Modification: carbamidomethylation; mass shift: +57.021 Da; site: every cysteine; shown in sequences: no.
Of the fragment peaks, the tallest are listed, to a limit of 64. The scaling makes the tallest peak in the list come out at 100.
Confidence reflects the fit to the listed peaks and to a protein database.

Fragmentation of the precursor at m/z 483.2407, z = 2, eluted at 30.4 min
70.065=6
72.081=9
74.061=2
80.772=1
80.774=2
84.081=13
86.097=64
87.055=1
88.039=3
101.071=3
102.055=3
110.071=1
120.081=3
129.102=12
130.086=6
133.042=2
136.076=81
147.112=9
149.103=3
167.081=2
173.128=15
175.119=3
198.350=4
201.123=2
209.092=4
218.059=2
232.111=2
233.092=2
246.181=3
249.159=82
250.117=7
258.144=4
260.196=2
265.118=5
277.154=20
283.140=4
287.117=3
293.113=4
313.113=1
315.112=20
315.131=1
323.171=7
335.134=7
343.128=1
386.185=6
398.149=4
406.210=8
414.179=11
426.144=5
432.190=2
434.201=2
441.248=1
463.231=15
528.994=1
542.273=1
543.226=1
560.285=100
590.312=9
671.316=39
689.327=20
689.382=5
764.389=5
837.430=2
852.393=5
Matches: {"LYEPGCVK": "very high"}
Mods: only the fixed ones | Elemental formula: C43H68N10O13S | Monoisotopic mass: 964.4688 Da | Bond coverage: 7 of 7 | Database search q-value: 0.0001 | Species: Schistosoma mansoni | Stretches of unproven order: none
Annotation:
ion	m/z
imm(P)	70.065
imm(V)	72.081
imm(K-NH3)	84.081
imm(L/I)	86.097
imm(E)	102.055
y1-H2O	129.102
y1-NH3	130.086
imm(C(cam))	133.042
imm(Y)	136.076
y1	147.112
int. GC	218.059
y2	246.181
a2	249.159
int. YE-CO	265.118
b2	277.154
int. YE	293.113
int. PGC	315.112
y3	406.210
int. PGCV	414.179
y4	463.231
y5	560.285
y6-H2O	671.316
y6	689.327
y7	852.393

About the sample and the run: The sample analysed here came from Schistosoma mansoni. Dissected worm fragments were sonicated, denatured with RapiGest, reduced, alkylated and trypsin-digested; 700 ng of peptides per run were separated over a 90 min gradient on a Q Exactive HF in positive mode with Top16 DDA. The sample: material: esophageal fragment of adult worm; time: adult, 45 days after mouse infection. Digestion of the proteins employed trypsin. The measurements were made on Q Exactive HF.